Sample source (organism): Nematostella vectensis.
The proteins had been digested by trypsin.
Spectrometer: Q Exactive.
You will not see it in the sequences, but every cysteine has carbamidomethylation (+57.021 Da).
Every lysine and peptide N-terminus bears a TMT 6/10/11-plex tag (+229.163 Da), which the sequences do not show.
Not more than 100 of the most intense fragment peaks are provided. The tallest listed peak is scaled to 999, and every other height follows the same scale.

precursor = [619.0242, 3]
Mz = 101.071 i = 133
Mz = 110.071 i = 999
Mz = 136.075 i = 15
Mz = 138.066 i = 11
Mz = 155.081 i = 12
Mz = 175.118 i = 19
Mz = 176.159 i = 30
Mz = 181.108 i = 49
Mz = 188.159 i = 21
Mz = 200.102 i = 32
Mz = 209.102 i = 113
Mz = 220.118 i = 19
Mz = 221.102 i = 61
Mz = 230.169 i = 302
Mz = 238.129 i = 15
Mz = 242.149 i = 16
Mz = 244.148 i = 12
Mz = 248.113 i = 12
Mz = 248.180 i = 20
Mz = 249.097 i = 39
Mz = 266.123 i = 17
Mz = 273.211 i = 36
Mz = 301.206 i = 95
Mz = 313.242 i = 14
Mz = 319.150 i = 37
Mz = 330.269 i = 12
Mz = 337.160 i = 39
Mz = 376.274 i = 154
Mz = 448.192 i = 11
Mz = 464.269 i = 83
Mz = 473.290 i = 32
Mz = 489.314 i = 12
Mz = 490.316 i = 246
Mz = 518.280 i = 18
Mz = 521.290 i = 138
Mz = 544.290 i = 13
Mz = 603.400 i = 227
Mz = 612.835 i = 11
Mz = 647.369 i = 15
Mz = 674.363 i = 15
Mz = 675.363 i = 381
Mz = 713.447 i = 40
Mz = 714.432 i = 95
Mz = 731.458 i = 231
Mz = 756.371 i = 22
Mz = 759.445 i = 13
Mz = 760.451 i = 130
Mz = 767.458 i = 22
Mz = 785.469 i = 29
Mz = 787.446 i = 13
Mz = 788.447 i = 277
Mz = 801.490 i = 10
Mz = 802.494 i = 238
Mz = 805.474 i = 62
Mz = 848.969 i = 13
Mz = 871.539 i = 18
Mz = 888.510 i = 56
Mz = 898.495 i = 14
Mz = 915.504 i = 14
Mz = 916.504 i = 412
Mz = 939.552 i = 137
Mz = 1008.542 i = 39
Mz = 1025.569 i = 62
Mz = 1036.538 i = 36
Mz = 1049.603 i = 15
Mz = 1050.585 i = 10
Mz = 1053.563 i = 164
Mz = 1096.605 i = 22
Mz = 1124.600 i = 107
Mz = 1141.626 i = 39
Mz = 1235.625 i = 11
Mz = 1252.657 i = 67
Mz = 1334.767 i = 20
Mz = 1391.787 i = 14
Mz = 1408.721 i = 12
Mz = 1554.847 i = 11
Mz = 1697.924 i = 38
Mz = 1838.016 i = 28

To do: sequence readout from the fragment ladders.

The uncharged mass of the precursor at m/z 619.0242 (3+) is 1854.051 Da.

y ions read from the C-terminal end; the starting point is water plus a proton (19.018):
y1 376.274: +357.256 = K(+229.16)
y2 490.316: +114.042 = N
y3 603.400: +113.084 = L/I
y4 731.458: +128.058 = Q
y5 802.494: +71.036 = A
y6 939.552: +137.058 = H
y ion 1334.767: +395.215 = a gap that this step does not resolve
y ion 1391.787: +57.020 = G
y ion 1554.847: +163.060 = Y
Spacing between the final y ion and MH+: 300.21 = A with the terminal +229.16

With a proton (1.007) as the starting point, the b ladder from the N-terminus reads:
b1 301.206: +300.199 = A with the terminal +229.16
b2 464.269: +163.063 = Y
b3 521.290: +57.021 = G
b5 675.363: +154.073 = a gap that fits G + P (order open)
b6 788.447: +113.084 = L/I
b7 916.504: +128.057 = Q
b8 1053.563: +137.059 = H
b9 1124.600: +71.037 = A
b10 1252.657: +128.057 = Q
Remainder from the last b ion to MH+ minus water: 584.39 = a gap that this step does not resolve

Result: AYG<154.073>LQHAQLNK, incomplete where a mass is shown. L is written for L/I.

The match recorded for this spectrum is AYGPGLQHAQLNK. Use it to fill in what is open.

PG weighs 154.074, for the gap of 154.073.
Peptide mass: 1854.052 Da (calculated).

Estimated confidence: almost certain, 99%
Assignments: {"imm Q": 101.071, "imm H": 110.071, "imm Y": 136.075, "GP internal": 155.081, "HA-CO internal": 181.108, "AQ internal": 200.102, "HA internal": 209.102, "whole tag": 230.169, "QH-CO internal": 238.129, "LQ internal": 242.149, "QH internal": 266.123, "a_1": 273.211, "b_1": 301.206, "QHA internal": 337.160, "y_1": 376.274, "b_2": 464.269, "y_2-NH3": 473.290, "y_2": 490.316, "b_8-H2O 2+": 518.280, "b_3": 521.290, "y_3": 603.400, "a_5": 647.369, "b_11-H2O 2+": 674.363, "b_5": 675.363, "y_4-H2O": 713.447, "y_4-NH3": 714.432, "y_4": 731.458, "a_6": 760.451, "y_5-NH3": 785.469, "b_6": 788.447, "y_5": 802.494, "a_7": 888.510, "b_7-H2O": 898.495, "b_7": 916.504, "y_6": 939.552, "a_8": 1025.569, "b_8-NH3": 1036.538, "y_7-NH3": 1050.585, "b_8": 1053.563, "a_9": 1096.605, "b_9": 1124.600, "b_10-NH3": 1235.625, "b_10": 1252.657, "y_10": 1334.767, "y_11": 1391.787, "y_12": 1554.847}